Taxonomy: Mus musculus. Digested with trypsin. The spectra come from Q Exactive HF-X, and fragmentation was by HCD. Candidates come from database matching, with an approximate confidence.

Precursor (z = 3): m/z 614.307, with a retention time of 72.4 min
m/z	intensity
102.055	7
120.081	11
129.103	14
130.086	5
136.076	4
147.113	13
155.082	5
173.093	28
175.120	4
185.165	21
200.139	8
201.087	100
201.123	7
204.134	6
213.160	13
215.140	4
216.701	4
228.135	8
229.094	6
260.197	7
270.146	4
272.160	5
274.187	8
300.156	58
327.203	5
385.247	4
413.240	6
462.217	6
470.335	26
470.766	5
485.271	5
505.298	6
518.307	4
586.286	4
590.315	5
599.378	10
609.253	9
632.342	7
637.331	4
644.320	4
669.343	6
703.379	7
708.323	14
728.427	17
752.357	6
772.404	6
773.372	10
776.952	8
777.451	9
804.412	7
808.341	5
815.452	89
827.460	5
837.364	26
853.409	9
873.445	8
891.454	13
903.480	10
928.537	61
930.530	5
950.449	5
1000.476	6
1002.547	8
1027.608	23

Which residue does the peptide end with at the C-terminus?
Lysine, written K.

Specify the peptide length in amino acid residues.
16 residues long.

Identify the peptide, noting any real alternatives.
KLQDFASTIEVM(ox)EEGK
Confidence in the match: very high
Alternatives: none close

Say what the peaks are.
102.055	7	Imm-E
120.081	11	Imm-F
129.103	14	y(1)-H2O+
130.086	5	y(1)-NH3+
136.076	4	unassigned
147.113	13	y(1)+
155.082	5	unassigned
173.093	28	unassigned
175.120	4	unassigned
185.165	21	unassigned
200.139	8	unassigned
201.087	100	unassigned
201.123	7	unassigned
204.134	6	y(2)+
213.160	13	unassigned
215.140	4	unassigned
216.701	4	unassigned
228.135	8	unassigned
229.094	6	unassigned
260.197	7	unassigned
270.146	4	unassigned
272.160	5	unassigned
274.187	8	unassigned
300.156	58	unassigned
327.203	5	unassigned
385.247	4	unassigned
413.240	6	unassigned
462.217	6	y(4)+
470.335	26	unassigned
470.766	5	unassigned
485.271	5	b(4)+
505.298	6	unassigned
518.307	4	unassigned
586.286	4	unassigned
590.315	5	unassigned
599.378	10	unassigned
609.253	9	y(5)+
632.342	7	b(5)+
637.331	4	unassigned
644.320	4	unassigned
669.343	6	unassigned
703.379	7	b(6)+
708.323	14	y(6)+
728.427	17	unassigned
752.357	6	unassigned
772.404	6	b(7)-H2O+
773.372	10	b(7)-NH3+
776.952	8	unassigned
777.451	9	unassigned
804.412	7	unassigned
808.341	5	unassigned
815.452	89	unassigned
827.460	5	unassigned
837.364	26	y(7)+
853.409	9	unassigned
873.445	8	b(8)-H2O+
891.454	13	b(8)+
903.480	10	unassigned
928.537	61	unassigned
930.530	5	unassigned
950.449	5	y(8)+
1000.476	6	unassigned
1002.547	8	unassigned
1027.608	23	unassigned
Probably mixed in: AEVLSEEPILK, charge 2, m/z 614.35; its peaks: b(2)+ at 201.087, y(2)+ at 260.197, b(3)+ at 300.156, b(4)+ at 413.240, y(4)+ at 470.335, y(5)+ at 599.378, y(7)+ at 815.452, y(8)+ at 928.537, y(9)+ at 1027.608